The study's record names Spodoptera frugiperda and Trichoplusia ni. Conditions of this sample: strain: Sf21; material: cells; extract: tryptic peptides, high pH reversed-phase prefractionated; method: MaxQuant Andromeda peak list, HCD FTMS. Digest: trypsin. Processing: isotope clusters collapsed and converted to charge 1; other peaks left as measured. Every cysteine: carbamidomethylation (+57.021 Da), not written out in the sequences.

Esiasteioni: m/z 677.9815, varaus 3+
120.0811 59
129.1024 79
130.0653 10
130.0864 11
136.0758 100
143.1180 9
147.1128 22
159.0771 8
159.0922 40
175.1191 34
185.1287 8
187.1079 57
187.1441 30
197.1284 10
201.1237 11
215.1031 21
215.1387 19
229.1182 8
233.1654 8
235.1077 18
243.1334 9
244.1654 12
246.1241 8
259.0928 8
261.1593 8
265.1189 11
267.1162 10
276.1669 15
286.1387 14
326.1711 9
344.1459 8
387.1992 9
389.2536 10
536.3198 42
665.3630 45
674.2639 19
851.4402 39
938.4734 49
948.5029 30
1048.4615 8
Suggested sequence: DAKDEDVGTYSWEFLTR
Estimated confidence: 99%
Other possibilities: none close
Calculated mass: 2030.9222 Da
Precursor mass error: +0.3 ppm
Matched intensity: 68%
Cleavages seen: 8 of 16
Order taken from the database: D1-D6, V7-Y10
Ion assignments:
120.0811 59 (imm(F))
129.1024 79 (?)
130.0653 10 (?)
130.0864 11 (?)
136.0758 100 (imm(Y))
143.1180 9 (?)
147.1128 22 (?)
159.0771 8 (a2)
159.0922 40 (imm(W))
175.1191 34 (y1)
185.1287 8 (?)
187.1079 57 (internal DV-CO)
187.1441 30 (internal LT-CO)
197.1284 10 (internal LT-H2O)
201.1237 11 (?)
215.1031 21 (internal DV)
215.1387 19 (internal LT)
229.1182 8 (?)
233.1654 8 (internal FL-CO)
235.1077 18 (?)
243.1334 9 (?)
244.1654 12 (?)
246.1241 8 (?)
259.0928 8 (?)
261.1593 8 (internal FL)
265.1189 11 (internal TY)
267.1162 10 (?)
276.1669 15 (y2)
286.1387 14 (?)
326.1711 9 (?)
344.1459 8 (internal EDV)
387.1992 9 (?)
389.2536 10 (y3)
536.3198 42 (y4)
665.3630 45 (y5)
674.2639 19 (b6)
851.4402 39 (y6)
938.4734 49 (y7)
948.5029 30 (?)
1048.4615 8 (?)